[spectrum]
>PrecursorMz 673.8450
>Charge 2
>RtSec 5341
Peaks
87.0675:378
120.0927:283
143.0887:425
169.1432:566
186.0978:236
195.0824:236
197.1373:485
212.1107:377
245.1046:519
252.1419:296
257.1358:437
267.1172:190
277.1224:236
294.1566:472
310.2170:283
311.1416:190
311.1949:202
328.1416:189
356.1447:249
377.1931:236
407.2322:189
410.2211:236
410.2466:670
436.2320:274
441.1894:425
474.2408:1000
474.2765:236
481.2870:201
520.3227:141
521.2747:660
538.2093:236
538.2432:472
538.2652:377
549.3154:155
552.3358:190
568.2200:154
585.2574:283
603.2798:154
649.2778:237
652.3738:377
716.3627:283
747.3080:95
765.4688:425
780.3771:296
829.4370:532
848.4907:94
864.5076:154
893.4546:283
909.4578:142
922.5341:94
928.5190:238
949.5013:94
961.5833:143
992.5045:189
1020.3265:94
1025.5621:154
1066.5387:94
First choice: AADPVLLEPM[Oxidation]M[Oxidation]K, 90%
Cleavages seen: 6 of 11
From protein: Elongation factor G (fusA, A0ABD6HIT8)
Residues: 595-606
Organism: Helicobacter pylori
Residues the ladder does not order: A1-P4, L7-E8, M11-K12
Fragment matches: y4-CH4SO = 474.2408, y2 = 294.1566, y4 = 538.2432, y3 = 441.1894, y6 = 780.3771, y7 = 893.4546, b5-H2O = 436.2320, y5-H2O = 649.2778, y2-NH3 = 277.1224, y3-CH4SO = 377.1931, y8 = 992.5045, b6-H2O = 549.3154

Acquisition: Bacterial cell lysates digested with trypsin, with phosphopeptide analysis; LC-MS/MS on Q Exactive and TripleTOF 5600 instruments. Recorded for this sample: organism: Helicobacter pylori. Digestion was done with trypsin.